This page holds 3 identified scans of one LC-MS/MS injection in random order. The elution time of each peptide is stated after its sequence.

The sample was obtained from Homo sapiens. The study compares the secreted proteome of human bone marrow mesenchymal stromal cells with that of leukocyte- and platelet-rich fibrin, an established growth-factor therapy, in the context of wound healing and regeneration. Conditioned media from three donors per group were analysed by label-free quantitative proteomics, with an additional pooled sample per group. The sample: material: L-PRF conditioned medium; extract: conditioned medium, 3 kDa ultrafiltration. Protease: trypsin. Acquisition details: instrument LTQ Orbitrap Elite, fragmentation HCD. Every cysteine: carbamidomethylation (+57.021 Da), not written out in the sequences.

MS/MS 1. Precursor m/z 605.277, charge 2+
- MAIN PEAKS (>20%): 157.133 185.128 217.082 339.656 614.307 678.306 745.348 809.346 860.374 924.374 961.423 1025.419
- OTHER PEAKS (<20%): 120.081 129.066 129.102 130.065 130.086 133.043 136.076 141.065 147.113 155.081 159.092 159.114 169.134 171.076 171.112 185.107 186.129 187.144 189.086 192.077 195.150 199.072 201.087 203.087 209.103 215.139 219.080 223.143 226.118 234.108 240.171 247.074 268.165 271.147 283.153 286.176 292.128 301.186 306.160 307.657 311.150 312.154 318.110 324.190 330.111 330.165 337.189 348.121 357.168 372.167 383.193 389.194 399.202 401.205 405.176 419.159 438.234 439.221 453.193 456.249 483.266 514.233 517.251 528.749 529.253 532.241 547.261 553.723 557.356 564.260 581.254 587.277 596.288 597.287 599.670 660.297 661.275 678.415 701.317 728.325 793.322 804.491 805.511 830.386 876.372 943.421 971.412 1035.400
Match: ALTDMPQM(+15.99)RM
Confidence: 98%
Next best: none
Fragment matches:
306.160: y2
453.193: y3
581.254: y4
678.306: y5
339.656: y5++
809.346: y6
405.176: y6++
924.374: y7
1025.419: y8
185.128: b2
286.176: b3
401.205: b4
532.241: b5
389.194: y3-CH4SO
517.251: y4-CH4SO
614.307: y5-CH4SO
661.275: y5-NH3
307.657: y5-CH4SO++
745.348: y6-CH4SO
860.374: y7-CH4SO
961.423: y8-CH4SO
268.165: b3-H2O
383.193: b4-H2O
514.233: b5-H2O
157.133: a2
187.144: LT-CO internal
189.086: TD-CO internal
199.072: TD-H2O internal
215.139: LT internal
217.082: TD internal
219.080: DM-CO internal
226.118: PQ internal
247.074: DM internal
312.154: LTD-H2O internal
330.111: TDM-H2O internal
330.165: LTD internal
348.121: TDM internal
529.253: PQM(+15.99)R internal
Eluted at 47.9 min

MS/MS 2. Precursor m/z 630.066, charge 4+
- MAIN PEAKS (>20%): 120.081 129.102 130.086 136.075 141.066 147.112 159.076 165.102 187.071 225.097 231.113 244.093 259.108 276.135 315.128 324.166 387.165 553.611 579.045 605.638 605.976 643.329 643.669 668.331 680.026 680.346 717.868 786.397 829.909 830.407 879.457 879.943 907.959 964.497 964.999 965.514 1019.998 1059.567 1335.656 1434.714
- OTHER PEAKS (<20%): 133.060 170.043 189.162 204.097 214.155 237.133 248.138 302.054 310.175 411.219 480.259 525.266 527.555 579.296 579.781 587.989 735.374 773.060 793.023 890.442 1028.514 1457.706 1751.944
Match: ADQFQLGVSHVFEYIRSETYK
Confidence: 99%
Next best: none
Fragment matches:
147.112: y1
310.175: y2
411.219: y3
1059.567: y8
1335.656: y10
668.331: y10++
1434.714: y11
717.868: y11++
786.397: y12++
829.909: y13++
553.611: y13+++
879.457: y14++
907.959: y15++
605.638: y15+++
964.497: y16++
643.329: y16+++
1028.514: y17++
187.071: b2
315.128: b3
129.102: y1-H2O
130.086: y1-NH3
1019.998: y17-NH3++
159.076: a2
225.097: SH internal
237.133: HV internal
244.093: DQ internal
248.138: QF-CO internal
276.135: QF internal
324.166: VSH internal
120.081: imm. F
136.075: imm. Y
605.976: y15+++ 13C
643.669: y16+++ 13C
830.407: y13++ 13C
964.999: y16++ 13C
Eluted at 122.5 min

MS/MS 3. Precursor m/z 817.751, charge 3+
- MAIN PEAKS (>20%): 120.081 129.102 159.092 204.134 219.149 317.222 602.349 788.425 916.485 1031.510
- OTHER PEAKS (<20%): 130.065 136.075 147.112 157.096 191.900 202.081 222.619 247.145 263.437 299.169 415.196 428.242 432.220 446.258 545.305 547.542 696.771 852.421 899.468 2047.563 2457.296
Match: FVQGIIWDINSFDQWGVELGK
Confidence: 99%
Next best: none
Fragment matches:
147.112: y1
204.134: y2
446.258: y4
602.349: y6
788.425: y7
916.485: y8
1031.510: y9
247.145: b2
432.220: b4
545.305: b5
129.102: y1-H2O
415.196: b4-NH3
219.149: a2
157.096: GV internal
202.081: NS internal
299.169: QGI internal
120.081: imm. F
159.092: imm. W
Eluted at 162.9 min